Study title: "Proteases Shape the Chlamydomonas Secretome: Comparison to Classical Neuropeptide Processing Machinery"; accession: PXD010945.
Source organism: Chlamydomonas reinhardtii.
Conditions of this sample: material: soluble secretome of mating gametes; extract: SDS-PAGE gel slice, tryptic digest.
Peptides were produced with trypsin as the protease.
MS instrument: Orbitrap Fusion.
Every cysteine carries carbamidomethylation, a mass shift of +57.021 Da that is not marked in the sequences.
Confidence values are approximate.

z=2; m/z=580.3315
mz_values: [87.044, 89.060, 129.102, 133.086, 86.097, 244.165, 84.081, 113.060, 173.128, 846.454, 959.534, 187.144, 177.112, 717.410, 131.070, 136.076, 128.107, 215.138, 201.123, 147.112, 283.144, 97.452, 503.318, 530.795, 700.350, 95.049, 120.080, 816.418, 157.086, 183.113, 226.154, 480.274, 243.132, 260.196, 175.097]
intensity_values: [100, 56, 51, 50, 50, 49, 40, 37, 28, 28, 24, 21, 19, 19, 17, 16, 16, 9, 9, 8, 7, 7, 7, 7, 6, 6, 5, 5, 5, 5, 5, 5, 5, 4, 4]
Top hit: VTLEDVDKLK (prob. 0.99)
Error: -1.0 ppm; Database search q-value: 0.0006; Protein: Uncharacterized protein (CHLRE_03g176100v5, A8IDY8); Organism: Chlamydomonas reinhardtii; Precursor neutral mass: 1158.648 Da
What each peak is:
147.112,y1
260.196,y2
503.318,y4
717.410,y6
846.454,y7
959.534,y8
480.274,y8 2+
530.795,y9 2+
201.123,b2
129.102,y1-H2O
183.113,b2-H2O
173.128,a2
84.081,immonium K-NH3
86.097,immonium L/I